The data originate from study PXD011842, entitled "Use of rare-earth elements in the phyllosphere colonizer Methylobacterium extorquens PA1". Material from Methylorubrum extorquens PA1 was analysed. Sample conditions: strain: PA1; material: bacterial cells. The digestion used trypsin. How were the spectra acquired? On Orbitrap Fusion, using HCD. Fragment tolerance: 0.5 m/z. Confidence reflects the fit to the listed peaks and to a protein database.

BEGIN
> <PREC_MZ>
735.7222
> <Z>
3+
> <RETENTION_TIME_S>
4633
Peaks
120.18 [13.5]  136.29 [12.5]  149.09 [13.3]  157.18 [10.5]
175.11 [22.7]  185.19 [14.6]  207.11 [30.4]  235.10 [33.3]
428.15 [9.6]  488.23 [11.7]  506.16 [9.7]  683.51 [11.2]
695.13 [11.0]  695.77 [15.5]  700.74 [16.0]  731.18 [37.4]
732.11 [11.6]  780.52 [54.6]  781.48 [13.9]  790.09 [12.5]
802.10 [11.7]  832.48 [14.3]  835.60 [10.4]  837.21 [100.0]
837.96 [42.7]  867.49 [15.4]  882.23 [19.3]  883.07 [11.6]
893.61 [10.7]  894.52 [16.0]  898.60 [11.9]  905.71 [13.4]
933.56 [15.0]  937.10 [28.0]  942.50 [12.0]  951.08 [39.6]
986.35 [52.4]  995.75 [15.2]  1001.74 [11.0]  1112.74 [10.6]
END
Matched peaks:
* 175.11 = y1
* 780.52 = y14++
* 837.21 = y15++
* 893.61 = y16++
* 986.35 = y18++
* 235.10 = b2
* 832.48 = b8
* 157.18 = y1-H2O
* 207.11 = a2
* 731.18 = y13++ or y6
* 136.29 = imm. Y
Possible peptides:
  AYANILVSVDLDEAATDRIR [0.90]
Elemental formula: C95H157N27O33
Precursor mass error: +0.5 ppm
Matched intensity: 46%
Source protein: UspA domain protein (Mchl_1555, B7KSR8)
Position in protein: 2-21
Species: Methylorubrum extorquens
Neutral mass: 2204.145 Da
Order not shown by the fragments: A1-Y2, A3-N4, V7-S8, V9-I19